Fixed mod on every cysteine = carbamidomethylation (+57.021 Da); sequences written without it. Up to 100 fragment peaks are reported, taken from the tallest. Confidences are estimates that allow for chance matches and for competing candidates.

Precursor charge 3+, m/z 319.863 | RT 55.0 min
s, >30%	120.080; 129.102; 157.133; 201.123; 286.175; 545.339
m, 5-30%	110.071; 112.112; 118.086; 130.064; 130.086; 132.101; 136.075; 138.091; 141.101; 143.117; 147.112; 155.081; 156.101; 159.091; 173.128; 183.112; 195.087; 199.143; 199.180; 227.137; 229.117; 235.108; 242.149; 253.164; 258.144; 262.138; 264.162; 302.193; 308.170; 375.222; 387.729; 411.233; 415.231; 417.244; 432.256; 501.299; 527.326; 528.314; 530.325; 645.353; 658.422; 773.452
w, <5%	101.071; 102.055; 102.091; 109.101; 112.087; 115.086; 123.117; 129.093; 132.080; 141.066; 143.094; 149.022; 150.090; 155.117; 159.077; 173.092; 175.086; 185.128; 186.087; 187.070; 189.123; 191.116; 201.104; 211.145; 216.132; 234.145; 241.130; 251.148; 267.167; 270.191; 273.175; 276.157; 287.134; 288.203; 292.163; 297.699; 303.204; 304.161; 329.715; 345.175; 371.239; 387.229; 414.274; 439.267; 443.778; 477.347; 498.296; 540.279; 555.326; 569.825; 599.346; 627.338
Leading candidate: AIDLLREK [high, 99%]
Mods: none
Formula: C42H76N12O13
Calculated mass: 956.5655 Da
Protein match: Elongation factor Ts (tsf, P80700)
Protein positions: 36-43
Organism: Bacillus subtilis
Fragment annotation: {"imm E": 102.055, "imm R-NH3": 112.087, "y1-H2O": 129.102, "y1-NH3": 130.086, "y1": 147.112, "a2": 157.133, "b2": 185.128, "y2-H2O": 258.144, "y4++": 273.175, "y2": 276.157, "y5++": 329.715, "y6++": 387.229, "y3-NH3": 415.231, "y3": 432.256, "y4-H2O": 527.326, "y4-NH3": 528.314, "y4": 545.339, "y5": 658.422, "y6": 773.452}

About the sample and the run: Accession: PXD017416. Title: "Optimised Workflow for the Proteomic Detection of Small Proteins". Sample organism: Bacillus subtilis subsp. subtilis str. 168. Conditions of this sample: strain: 168 trp+; material: cells (intracellular proteins); extract: Lys-C digest; method: Q Exactive, HCD. Peptides were fragmented with HCD.